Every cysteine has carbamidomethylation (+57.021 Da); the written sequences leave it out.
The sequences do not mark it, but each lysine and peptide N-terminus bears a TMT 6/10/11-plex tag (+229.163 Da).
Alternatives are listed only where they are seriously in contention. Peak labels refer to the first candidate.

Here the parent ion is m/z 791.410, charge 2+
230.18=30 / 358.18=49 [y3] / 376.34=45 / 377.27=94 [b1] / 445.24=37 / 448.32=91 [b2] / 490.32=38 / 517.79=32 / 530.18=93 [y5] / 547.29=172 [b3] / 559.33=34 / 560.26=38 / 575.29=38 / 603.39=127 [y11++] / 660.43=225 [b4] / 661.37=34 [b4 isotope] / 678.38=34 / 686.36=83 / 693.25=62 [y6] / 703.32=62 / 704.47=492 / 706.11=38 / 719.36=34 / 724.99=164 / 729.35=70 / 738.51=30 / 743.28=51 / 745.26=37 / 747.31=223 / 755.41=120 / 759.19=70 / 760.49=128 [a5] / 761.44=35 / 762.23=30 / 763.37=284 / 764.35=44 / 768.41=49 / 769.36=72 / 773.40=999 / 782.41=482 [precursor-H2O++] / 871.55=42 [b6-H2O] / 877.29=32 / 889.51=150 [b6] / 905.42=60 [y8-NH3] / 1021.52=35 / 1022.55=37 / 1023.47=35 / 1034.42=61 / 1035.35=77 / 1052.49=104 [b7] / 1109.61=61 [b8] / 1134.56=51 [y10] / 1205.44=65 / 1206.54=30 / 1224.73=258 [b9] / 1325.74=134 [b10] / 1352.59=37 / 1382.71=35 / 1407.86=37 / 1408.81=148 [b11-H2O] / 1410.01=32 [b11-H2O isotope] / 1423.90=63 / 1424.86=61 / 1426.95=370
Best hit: FAVLQTYGDTTH
Assignment confidence: 99%
Formula: C69[13C]4H109N16[15N]O22 | Theoretical neutral mass: 1580.8038 Da | Matched intensity: 38% | Source protein: 4-hydroxyphenylpyruvate dioxygenase (Hpd, P49429) | Peptide ends: one end was not made by the enzyme

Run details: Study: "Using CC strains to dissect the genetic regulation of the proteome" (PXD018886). Sample species: Mus musculus. Liver proteomes from male and female mice of 58 Collaborative Cross inbred strains were profiled to study genetic and sex regulation of protein abundance and map protein QTLs. Samples were multiplexed in twelve TMT11plex sets with a pooled reference channel, each fractionated before LC-MS/MS. Conditions of this sample: material: liver; strain: Collaborative Cross inbred strains (mixed); mixed: 10 Collaborative Cross mice of both sexes plus pooled reference channel. The protease here was trypsin. Note that the data were acquired on Orbitrap Fusion Lumos with CID fragmentation. Fragment m/z values are accurate only to about 0.5.